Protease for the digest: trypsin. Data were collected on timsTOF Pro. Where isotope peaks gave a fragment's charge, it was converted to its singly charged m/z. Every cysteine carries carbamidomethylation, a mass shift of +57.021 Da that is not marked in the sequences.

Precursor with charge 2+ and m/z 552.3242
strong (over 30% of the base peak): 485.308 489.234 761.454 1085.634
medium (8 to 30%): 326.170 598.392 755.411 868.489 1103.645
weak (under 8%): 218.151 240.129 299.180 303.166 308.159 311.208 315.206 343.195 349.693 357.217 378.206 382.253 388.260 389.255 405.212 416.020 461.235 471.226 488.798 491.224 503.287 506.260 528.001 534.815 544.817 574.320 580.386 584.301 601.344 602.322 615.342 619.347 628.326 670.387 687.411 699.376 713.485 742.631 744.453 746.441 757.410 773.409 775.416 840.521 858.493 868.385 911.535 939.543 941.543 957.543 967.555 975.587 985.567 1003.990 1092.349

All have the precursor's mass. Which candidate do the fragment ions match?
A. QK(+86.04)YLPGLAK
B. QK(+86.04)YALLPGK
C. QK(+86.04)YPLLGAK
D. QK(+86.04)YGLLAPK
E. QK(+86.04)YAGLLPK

The answer is A. b and y ions matched to peaks: 11 for A, 6 for B, 8 for C, 7 for D and 6 for E.

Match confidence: 0.90
Ion assignments: 218.151 is y2; 388.260 is y4; 485.308 is y5; 598.392 is y6; 761.454 is y7; 975.587 is y8; 343.195 is b2; 506.260 is b3; 619.347 is b4; 773.409 is b6; 957.543 is b8; 326.170 is b2-NH3; 489.234 is b3-NH3; 601.344 is b4-H2O; 602.322 is b4-NH3; 699.376 is b5-NH3; 349.693 is b5-H2O 2+; 755.411 is b6-H2O; 378.206 is b6-H2O 2+; 868.489 is b7-H2O; 939.543 is b8-H2O; 315.206 is a2; 1103.645 is p